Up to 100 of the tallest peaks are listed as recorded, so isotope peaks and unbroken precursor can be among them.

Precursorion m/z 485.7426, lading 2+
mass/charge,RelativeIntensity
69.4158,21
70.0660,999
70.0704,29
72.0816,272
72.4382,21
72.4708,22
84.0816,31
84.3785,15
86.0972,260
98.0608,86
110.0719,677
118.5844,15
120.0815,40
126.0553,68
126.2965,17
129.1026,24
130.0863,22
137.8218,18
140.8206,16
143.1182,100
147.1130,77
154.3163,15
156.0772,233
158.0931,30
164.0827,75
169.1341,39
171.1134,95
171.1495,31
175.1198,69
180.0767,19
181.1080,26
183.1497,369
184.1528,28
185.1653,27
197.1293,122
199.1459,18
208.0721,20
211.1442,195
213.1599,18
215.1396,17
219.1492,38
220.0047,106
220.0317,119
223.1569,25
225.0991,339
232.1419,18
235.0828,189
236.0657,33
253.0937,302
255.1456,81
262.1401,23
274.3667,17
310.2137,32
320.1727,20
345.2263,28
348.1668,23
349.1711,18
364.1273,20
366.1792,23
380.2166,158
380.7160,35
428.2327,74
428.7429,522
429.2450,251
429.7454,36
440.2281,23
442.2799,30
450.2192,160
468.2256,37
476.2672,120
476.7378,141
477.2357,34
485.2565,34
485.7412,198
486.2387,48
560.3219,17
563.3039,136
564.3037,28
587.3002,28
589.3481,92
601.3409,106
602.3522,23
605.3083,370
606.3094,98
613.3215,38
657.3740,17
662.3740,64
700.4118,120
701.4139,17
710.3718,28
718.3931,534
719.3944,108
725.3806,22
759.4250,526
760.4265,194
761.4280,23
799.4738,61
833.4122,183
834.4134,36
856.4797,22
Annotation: 70.0660 -> imm(P), 86.0972 -> imm(L/I), 110.0719 -> imm(H), 120.0815 -> imm(F), 143.1182 -> GL-CO internal, 158.0931 -> y1-NH3, 171.1134 -> GL internal, 175.1198 -> y1, 183.1497 -> LP-CO internal, 184.1528 -> LP-CO internal 13C, 211.1442 -> LP internal, 225.0991 -> a2, 235.0828 -> b2-H2O, 253.0937 -> b2, 255.1456 -> y2-NH3, 364.1273 -> b3-H2O, 442.2799 -> y4, 476.7378 -> parent-H2O++, 477.2357 -> parent-H2O++ 13C, 485.7412 -> parent++, 486.2387 -> parent++ 13C, 589.3481 -> y5, 718.3931 -> y6, 719.3944 -> y6 13C, 833.4122 -> y7, 834.4134 -> y7 13C
Candidate sequences:
#1 HDEFGLPR [fair, 80%]
Neutral mass: 969.471 Da

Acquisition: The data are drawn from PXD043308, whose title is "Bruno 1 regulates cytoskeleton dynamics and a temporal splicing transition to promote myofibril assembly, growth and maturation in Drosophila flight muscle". Source species: Drosophila melanogaster. Experimental condition: material: flight muscle. Cleaved with trypsin. For these measurements the instrument was Q Exactive HF and fragmentation was done by HCD.